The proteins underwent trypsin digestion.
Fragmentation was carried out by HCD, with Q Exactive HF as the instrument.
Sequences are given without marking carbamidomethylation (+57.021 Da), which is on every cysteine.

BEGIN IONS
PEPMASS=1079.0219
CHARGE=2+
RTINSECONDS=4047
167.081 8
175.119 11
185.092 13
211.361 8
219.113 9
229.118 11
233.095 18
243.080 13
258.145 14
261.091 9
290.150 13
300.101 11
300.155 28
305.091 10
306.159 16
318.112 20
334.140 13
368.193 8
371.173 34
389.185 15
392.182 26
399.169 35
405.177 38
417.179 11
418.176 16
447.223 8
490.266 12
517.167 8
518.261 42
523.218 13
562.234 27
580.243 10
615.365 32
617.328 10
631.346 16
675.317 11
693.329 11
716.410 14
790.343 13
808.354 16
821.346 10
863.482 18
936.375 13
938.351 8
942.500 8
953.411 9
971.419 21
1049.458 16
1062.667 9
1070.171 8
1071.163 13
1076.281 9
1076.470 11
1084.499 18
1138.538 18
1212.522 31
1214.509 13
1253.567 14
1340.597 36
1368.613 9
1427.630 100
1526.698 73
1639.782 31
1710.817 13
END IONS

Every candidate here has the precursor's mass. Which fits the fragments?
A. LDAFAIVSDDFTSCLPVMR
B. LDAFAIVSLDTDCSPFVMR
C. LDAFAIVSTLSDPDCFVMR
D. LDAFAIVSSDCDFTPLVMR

LDAFAIVSSDCDFTPLVMR, listed as D.

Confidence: very strong, 99%
Ion assignments:
175.119 y1
219.113 int. AF
229.118 b2
290.150 int. AFA
300.155 b3
306.159 y2
334.140 int. DAF
405.177 int. DAFA
447.223 b4
490.266 a5
518.261 b5
615.365 y5
631.346 b6
716.410 y6
863.482 y7
1138.538 y9
1253.567 y10
1340.597 y11
1427.630 y12
1526.698 y13
1639.782 y14
1710.817 y15